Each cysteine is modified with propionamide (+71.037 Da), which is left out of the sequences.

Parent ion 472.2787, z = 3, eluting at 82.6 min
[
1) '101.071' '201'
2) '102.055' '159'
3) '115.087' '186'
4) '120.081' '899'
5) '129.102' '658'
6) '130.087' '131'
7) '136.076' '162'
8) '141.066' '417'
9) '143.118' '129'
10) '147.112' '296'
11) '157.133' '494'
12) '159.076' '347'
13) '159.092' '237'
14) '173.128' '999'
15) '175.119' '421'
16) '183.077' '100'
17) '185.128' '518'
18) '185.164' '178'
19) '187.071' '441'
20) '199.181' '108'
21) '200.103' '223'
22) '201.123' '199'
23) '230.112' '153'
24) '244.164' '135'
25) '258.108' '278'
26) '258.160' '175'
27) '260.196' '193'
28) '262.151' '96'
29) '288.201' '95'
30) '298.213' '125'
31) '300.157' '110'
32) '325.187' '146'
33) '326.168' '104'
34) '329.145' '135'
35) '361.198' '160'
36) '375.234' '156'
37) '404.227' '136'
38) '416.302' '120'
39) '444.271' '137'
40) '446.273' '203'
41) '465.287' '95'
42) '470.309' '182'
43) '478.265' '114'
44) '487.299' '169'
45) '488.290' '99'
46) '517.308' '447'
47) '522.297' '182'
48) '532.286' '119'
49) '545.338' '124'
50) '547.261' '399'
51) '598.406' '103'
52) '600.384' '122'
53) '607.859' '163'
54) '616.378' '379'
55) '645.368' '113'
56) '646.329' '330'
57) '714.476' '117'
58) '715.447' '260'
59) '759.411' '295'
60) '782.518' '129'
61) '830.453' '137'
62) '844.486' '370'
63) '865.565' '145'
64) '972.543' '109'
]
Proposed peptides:
#1 TVWVM[Oxidation]ALKPVVR (99%)
Formula: C66H111N17O15S | Matched intensity: 18% | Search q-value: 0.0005 | From protein: Uncharacterized protein (PANT1444_LOCUS16592, A0A7S0HUL9) | Position in protein: 114-125 | Neutral mass: 1413.814 Da
Peak identities: 159.09 [immonium W], 173.13 [a_2], 175.12 [y_1], 201.12 [b_2], 465.29 [y_8++], 470.31 [y_4], 598.41 [y_5], 607.86 [y_10++], 782.52 [y_7], 865.57 [y_8-CH4SO]

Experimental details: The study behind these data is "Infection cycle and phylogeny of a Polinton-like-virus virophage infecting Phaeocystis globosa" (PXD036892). Conditions of this sample: method: Q Exactive HF. Digestion of the proteins employed trypsin. Precursors were fragmented using HCD.